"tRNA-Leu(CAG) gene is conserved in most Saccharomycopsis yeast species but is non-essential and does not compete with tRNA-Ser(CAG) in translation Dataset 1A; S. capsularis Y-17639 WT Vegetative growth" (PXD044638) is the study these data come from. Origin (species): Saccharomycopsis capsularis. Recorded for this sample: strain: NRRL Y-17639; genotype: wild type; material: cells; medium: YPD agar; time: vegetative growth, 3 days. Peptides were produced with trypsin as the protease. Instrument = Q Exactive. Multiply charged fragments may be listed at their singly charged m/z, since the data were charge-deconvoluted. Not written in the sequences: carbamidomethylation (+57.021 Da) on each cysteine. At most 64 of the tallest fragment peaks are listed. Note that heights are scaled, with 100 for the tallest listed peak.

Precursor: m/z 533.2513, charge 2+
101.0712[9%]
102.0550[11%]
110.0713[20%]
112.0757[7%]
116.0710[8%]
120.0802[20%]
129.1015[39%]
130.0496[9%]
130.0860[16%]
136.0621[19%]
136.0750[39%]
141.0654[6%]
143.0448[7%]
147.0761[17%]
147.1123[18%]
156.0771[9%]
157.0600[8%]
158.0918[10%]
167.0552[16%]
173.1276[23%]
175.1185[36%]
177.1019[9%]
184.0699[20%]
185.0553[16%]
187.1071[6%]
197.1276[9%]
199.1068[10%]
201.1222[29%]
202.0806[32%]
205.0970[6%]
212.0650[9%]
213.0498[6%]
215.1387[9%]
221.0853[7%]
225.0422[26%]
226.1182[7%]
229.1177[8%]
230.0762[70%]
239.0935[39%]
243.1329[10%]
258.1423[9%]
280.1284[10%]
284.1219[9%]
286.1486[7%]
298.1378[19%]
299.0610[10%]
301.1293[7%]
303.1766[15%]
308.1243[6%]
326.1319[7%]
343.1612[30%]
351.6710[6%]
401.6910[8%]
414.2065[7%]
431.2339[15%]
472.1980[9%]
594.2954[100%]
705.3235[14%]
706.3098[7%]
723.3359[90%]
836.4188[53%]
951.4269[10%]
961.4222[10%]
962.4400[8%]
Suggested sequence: NDLEYQQR [firm]
Precursor error: -0.6 ppm | Matched intensity: 55% | Bond coverage: 6 of 7 | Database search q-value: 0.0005 | Protein match: Ribosome biosynthesis protein (DASC09_062690, A0AAV5QXU0) | Protein positions: 39-46 | Order taken from the database: N1-D2
Fragment matches: 594.30 -> y4 | 723.34 -> y5 | 230.08 -> b2 | 836.42 -> y6 | 136.08 -> imm. Y | 175.12 -> y1 | 202.08 -> a2 | 343.16 -> b3 | 201.12 -> DL-CO internal | 431.23 -> y3 | 303.18 -> y2 | 705.32 -> y5-H2O | 102.06 -> imm. E | 158.09 -> y1-NH3 | 243.13 -> LE internal | 212.07 -> b2-H2O | 101.07 -> imm. Q | 215.14 -> LE-CO internal | 472.20 -> b4 | 229.12 -> DL internal | 706.31 -> y5-NH3 | 414.21 -> y3-NH3 | 286.15 -> y2-NH3 | 326.13 -> b3-NH3 | 213.05 -> b2-NH3